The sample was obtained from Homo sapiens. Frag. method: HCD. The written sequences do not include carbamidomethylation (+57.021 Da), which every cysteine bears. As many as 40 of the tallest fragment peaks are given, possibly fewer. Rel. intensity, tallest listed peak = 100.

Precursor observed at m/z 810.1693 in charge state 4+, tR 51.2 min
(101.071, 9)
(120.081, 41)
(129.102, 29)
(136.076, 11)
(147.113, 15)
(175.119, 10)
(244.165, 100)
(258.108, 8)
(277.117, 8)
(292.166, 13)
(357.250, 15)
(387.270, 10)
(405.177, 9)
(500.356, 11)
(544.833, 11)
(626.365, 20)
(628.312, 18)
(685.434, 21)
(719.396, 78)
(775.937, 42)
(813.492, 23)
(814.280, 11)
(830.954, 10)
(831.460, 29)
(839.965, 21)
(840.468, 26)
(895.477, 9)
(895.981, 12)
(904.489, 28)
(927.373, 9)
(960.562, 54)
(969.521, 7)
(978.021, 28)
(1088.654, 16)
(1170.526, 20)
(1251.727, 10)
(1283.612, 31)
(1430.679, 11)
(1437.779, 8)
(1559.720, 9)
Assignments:
101.071,imm Q
120.081,imm F
136.076,imm Y
175.119,y1
258.108,int EQ
277.117,int FE
292.166,int YK
387.270,y3
405.177,int FEQ
500.356,y4
544.833,y9^2+
626.365,y10^2+
685.434,y6
719.396,y12^2+
775.937,y13^2+
813.492,y7
830.954,y14-H2O^2+
831.460,y14-NH3^2+
839.965,y14^2+
840.468,y14^2+ isotope
895.477,y15-H2O^2+
895.981,y15-NH3^2+
904.489,y15^2+
960.562,y8
978.021,y16^2+
1088.654,y9
1251.727,y10
1437.779,y12
Plausible peptides: {"(+42.01)-QNLIKQNCELFEQLGEYKFQNALLVR": "99%"}
Modifications: acetylation on the N-terminus; Molecular formula: C145H229N39O43S; Theoretical neutral mass: 3236.6652 Da; Error: -5.3 ppm; Protein match: Albumin (ALB, P02768); Protein's organism: Homo sapiens; Neutral mass: 3236.648 Da; Order not shown by the fragments: Q1-L10, G15-E16, N21-A22, L24-V25